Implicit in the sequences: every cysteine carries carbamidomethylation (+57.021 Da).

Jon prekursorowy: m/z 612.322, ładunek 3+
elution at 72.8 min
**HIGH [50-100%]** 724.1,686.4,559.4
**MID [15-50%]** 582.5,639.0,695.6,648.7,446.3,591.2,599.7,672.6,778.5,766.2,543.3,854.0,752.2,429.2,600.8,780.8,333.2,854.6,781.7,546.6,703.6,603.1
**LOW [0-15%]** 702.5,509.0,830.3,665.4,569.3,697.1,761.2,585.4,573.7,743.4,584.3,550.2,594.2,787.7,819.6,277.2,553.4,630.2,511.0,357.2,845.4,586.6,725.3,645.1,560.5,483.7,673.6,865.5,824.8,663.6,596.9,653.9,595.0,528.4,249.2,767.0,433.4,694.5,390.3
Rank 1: KFGVHGENFM[Oxidation]ILLASR
Match confidence: 0.90
Calculated monoisotopic mass: 1833.9560 Da | Intensity explained: 41% | Bond coverage: 8 of 15 | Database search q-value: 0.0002 | Protein: Small ribosomal subunit protein uS4 (rpsD, A6QHQ3) | Position in protein: 78-93 | Taxon: Staphylococcus aureus | Observed mass: 1833.944 Da | Order not shown by the fragments: F2-V4, G6-F9, L13-A14, S15-R16
Assignments:
333.2  y3+ or b3+
446.3  y4+
509.0  b9++
559.4  y5+
560.5  y5+ M+1
569.3  b5+
582.5  b10++
639.0  b11++
672.6  y6+
673.6  y6+ M+1
686.4  b12-H2O++
695.6  b12++
702.5  y12++
752.2  y13++ or b13++
778.5  b14-H2O++
787.7  b14++
819.6  y7+
854.0  y15++

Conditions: The sample was taken from Staphylococcus aureus subsp. aureus str. Newman. Experimental condition: strain: Newman; material: cells; medium: chemically defined medium without methionine; treatment: methionine addition after methionine deprivation; dose: 10 mM methionine; time: 60 min after methionine addition; method: Orbitrap Elite, label-free. Enzyme: trypsin. Fragmentation | CID. Fragment m/z values are accurate only to about 0.5.